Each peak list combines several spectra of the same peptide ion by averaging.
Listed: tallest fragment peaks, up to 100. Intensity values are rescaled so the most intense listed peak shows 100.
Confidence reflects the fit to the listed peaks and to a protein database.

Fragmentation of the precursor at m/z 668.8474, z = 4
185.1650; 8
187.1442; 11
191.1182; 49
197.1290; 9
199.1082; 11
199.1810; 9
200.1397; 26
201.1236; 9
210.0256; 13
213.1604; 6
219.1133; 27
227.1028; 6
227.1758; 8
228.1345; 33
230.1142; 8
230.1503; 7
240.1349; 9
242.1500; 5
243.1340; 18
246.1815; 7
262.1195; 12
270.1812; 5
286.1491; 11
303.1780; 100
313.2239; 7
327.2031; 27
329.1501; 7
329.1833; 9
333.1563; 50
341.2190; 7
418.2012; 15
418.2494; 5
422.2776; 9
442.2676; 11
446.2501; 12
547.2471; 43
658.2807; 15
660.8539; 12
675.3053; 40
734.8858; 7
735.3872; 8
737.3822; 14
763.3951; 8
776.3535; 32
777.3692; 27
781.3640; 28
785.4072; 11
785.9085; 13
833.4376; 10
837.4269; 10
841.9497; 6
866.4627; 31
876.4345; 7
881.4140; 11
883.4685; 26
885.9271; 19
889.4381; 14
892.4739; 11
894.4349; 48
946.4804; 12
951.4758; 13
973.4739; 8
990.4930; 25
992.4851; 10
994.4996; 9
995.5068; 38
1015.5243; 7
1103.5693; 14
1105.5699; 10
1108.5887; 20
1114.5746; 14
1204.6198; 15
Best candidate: AFNLPTKLPEGYHTLTLTQEDQR
Reliability: very strong, 99%
Modifications: none | Formula: C119H186N32O38 | Monoisotopic mass: 2671.3606 Da
Fragment assignments: 191.1182 (a2); 199.1082 (int(PT)); 200.1397 (int(NL-CO)); 219.1133 (b2); 227.1028 (int(PE)); 228.1345 (int(NL)); 230.1142 (int(TQ)); 230.1503 (int(TK)); 262.1195 (int(FN)); 286.1491 (y2-NH3); 303.1780 (y2); 327.2031 (int(PTK)); 329.1501 (y5-H2O²⁺); 333.1563 (b3); 418.2012 (y3); 547.2471 (y4); 658.2807 (y5-NH3); 675.3053 (y5); 734.8858 (b13²⁺); 735.3872 (b13²⁺+i); 776.3535 (y6); 777.3692 (y6+i); 785.4072 (b14²⁺); 785.9085 (b14²⁺+i); 841.9497 (b15²⁺); 883.4685 (b16-H2O²⁺); 885.9271 (y15-NH3²⁺); 889.4381 (y7); 892.4739 (b16²⁺); 894.4349 (y15²⁺); 990.4930 (y8); 1103.5693 (y9); 1105.5699 (y19-NH3²⁺); 1204.6198 (y10)

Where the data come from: Species sampled: Escherichia coli. Dissociation method: HCD.